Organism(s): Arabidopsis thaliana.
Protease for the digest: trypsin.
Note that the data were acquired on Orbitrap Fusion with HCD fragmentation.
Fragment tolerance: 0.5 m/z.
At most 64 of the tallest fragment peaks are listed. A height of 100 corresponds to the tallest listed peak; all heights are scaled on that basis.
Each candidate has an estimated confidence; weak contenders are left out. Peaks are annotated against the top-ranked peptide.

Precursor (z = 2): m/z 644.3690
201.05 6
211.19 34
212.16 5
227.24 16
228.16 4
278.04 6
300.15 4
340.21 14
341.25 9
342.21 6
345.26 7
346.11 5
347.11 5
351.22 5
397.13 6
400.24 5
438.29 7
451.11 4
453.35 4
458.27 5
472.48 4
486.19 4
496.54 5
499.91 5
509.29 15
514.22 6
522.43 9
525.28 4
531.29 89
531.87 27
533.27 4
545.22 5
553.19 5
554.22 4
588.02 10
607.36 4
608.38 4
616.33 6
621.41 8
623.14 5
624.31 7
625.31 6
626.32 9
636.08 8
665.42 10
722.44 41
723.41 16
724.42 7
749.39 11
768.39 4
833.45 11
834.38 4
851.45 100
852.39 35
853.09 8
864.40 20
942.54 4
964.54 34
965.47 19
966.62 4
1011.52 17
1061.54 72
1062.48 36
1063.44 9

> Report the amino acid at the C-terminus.
Lysine, symbol K.

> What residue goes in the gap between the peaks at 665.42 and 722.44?
The gap is 57.02, which matches glycine (G), residue mass 57.02.

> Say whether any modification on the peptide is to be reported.
Negative.

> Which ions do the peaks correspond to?
351.22 y3
438.29 y4
509.29 y5
608.38 y6
665.42 y7
722.44 y8
851.45 y9
964.54 y10
1061.54 y11
531.29 y11²⁺
588.02 y12²⁺
227.24 b2
833.45 y9-H2O
522.43 y11-H2O²⁺
723.41 y8 iso1
852.39 y9 iso1
965.47 y10 iso1
1062.48 y11 iso1

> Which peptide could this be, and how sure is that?
  IIPLEGGVASGFK | 0.99

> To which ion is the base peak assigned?
That peak, m/z 851.45, is y9: the last 9 residues (EGGVASGFK), charge 1+.

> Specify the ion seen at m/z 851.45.
At m/z 851.45 the ion is y9, which denotes the last 9 residues (EGGVASGFK), charge 1+.

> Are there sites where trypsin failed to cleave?
None were missed.

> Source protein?
Villin-2 (VLN2, O81644), residues 116 to 128; number of other genes with the same peptide: 9.